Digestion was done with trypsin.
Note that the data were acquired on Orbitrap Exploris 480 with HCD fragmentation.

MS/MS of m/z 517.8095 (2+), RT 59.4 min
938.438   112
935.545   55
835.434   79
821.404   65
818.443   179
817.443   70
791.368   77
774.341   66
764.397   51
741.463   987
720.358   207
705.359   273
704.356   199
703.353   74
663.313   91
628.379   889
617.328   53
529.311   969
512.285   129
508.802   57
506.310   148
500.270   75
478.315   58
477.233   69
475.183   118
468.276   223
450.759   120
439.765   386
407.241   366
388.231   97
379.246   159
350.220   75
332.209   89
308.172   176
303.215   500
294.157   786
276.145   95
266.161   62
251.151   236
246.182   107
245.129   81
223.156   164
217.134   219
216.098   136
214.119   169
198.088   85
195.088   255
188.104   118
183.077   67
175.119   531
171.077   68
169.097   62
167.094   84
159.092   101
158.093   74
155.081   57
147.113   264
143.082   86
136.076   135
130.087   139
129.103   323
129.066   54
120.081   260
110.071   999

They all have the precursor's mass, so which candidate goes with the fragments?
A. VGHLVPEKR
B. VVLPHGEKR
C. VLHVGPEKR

Answer: A

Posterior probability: 99%
Ions assigned:
  110.071 H immonium
  741.463 y6
  529.311 y4
  628.379 y5
  294.157 b3
  175.119 y1
  303.215 y2
  439.765 y7^2
  407.241 b4
  129.103 a2
  195.088 int(GH)
  251.151 int(HL)
  468.276 y8^2
  308.172 int(GHL)
  223.156 int(HL-CO)
  379.246 a4
  506.310 b5
  512.285 y4-NH3
  276.145 b3-H2O
  167.094 int(GH-CO)
  350.220 int(HLV)
  158.093 y1-NH3
  266.161 a3
  478.315 a5
  508.802 precursor-H2O^2
  935.545 y8